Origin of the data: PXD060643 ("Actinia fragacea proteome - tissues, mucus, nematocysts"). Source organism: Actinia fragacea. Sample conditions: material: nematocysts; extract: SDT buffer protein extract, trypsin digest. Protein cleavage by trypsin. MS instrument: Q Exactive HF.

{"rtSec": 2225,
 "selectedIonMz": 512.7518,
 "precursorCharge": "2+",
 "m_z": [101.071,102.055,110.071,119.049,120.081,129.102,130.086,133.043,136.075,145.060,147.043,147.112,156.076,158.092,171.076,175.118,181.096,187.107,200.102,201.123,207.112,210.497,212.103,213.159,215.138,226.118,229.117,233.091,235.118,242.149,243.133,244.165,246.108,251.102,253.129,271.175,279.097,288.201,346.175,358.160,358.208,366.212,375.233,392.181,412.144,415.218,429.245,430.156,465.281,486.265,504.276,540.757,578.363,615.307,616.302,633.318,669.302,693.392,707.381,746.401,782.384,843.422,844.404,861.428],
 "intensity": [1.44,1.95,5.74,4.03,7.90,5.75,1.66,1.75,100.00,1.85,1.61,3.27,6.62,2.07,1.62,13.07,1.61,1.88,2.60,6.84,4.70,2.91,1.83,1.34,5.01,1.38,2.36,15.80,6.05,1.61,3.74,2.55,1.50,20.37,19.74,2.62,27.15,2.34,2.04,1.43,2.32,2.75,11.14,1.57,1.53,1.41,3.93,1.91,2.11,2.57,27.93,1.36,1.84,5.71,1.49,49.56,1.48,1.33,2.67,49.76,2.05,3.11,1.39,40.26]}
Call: YDIEESIR (confident)
Formula: C44H69N11O17; Mass error: +1.7 ppm; Intensity explained: 74%; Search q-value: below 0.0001; Residues the ladder does not order: none
Assignments: [(102.055, "imm. E"), (136.075, "imm. Y"), (158.092, "y1-NH3"), (175.118, "y1"), (201.123, "int(SI)"), (215.138, "int(IE-CO)"), (229.117, "int(DI)"), (243.133, "int(IE)"), (251.102, "a2"), (271.175, "y2-NH3"), (279.097, "b2"), (288.201, "y2"), (358.160, "int(DIE)"), (358.208, "y3-NH3"), (375.233, "y3"), (392.181, "b3"), (486.265, "y4-H2O"), (504.276, "y4"), (615.307, "y5-H2O"), (633.318, "y5"), (746.401, "y6"), (843.422, "y7-H2O"), (844.404, "y7-NH3"), (861.428, "y7")]